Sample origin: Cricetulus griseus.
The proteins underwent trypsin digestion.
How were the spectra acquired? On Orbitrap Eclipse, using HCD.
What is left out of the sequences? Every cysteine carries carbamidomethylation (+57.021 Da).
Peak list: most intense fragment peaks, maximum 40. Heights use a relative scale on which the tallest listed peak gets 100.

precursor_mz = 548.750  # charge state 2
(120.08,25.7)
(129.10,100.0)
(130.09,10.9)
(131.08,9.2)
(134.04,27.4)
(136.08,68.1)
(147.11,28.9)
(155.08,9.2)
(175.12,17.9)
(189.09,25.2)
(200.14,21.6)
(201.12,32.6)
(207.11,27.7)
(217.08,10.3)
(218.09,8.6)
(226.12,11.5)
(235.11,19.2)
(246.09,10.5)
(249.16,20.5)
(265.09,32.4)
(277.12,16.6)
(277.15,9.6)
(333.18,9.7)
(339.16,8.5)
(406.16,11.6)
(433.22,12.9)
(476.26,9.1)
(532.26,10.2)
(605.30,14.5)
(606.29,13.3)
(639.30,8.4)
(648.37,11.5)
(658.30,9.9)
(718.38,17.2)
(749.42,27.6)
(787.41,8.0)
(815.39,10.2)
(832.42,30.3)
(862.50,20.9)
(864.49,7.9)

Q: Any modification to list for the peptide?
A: No, nothing to report.

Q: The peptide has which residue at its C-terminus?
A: It is aspartate (D).

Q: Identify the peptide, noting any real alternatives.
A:
1) AKFEELNMD	firm, 99%

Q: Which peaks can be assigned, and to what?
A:
134.04,y1
265.09,y2
200.14,b2
476.26,b4
605.30,b5
718.38,b6
832.42,b7
815.39,b7-NH3
406.16,internal FEE
120.08,imm F

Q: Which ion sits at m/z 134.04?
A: What appears at m/z 134.04 is y1, namely the last residue (D), charge 1+.